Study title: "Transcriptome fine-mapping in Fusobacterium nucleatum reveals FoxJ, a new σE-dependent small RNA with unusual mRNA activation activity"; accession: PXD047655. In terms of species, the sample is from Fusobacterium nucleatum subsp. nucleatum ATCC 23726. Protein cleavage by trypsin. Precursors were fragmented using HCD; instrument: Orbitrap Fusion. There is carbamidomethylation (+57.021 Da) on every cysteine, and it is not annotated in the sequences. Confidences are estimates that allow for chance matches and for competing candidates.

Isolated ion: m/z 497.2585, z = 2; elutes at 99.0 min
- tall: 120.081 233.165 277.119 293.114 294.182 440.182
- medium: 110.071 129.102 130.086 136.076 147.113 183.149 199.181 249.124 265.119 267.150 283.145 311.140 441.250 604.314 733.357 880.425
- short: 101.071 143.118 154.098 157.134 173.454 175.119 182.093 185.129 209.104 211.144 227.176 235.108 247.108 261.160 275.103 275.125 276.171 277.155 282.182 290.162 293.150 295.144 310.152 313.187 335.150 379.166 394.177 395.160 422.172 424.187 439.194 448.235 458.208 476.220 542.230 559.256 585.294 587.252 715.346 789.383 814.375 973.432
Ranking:
  IFEYFFK: secure, 99%
Monoisotopic mass: 992.5008 Da
Precursor error: +1.7 ppm
Intensity explained: 78%
Bonds covered: 6 of 6
Organism: Fusobacterium nucleatum
Observed mass: 992.502 Da
Order not shown by the fragments: none
Interpreted peaks:
  120.08 immonium F
  129.10 y1-H2O
  130.09 y1-NH3
  136.08 immonium Y
  147.11 y1
  233.17 a2
  249.12 FE-CO internal
  261.16 b2
  265.12 EY-CO internal
  267.15 FF-CO internal
  275.10 EY-H2O internal
  276.17 y2-H2O
  277.12 FE internal
  277.16 y2-NH3
  283.15 YF-CO internal
  293.11 EY internal
  294.18 y2
  295.14 FF internal
  311.14 YF internal
  422.17 FEY-H2O internal
  440.18 FEY internal
  441.25 y3
  458.21 YFF internal
  587.25 FEYF internal
  604.31 y4
  715.35 y5-H2O
  733.36 y5
  880.43 y6